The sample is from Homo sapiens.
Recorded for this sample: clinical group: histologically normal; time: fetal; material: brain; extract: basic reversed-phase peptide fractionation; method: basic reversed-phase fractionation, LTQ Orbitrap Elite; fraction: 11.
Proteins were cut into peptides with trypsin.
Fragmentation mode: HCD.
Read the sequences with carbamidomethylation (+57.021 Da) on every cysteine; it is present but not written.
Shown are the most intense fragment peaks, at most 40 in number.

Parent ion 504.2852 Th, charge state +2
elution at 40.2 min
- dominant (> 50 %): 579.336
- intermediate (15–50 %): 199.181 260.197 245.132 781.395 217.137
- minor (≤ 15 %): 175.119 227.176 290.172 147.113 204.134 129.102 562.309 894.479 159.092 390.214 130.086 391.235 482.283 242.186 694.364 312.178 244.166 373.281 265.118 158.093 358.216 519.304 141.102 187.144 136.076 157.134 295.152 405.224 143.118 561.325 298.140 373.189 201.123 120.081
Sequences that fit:
1. ILSDPGLHR (prob. 99%)
Mods: none; Molecular formula: C44H74N14O13; Calculated monoisotopic mass: 1006.5560 Da; Backbone bonds with an ion: 7 of 8; Source protein: Netrin receptor DCC (DCC, P43146); Location: 230-238; Taxon: Homo sapiens; Residues the ladder does not order: G6-L7
Ions assigned: y5 579.336, a2 199.181, y7 781.395, y1 175.119, b2 227.176, y5^2+ 290.172, y5-NH3 562.309, y8 894.479, y4 482.283, y6 694.364, y2 312.178, y1-NH3 158.093, y2-NH3 295.152, internal PGLH 405.224, internal LS 201.123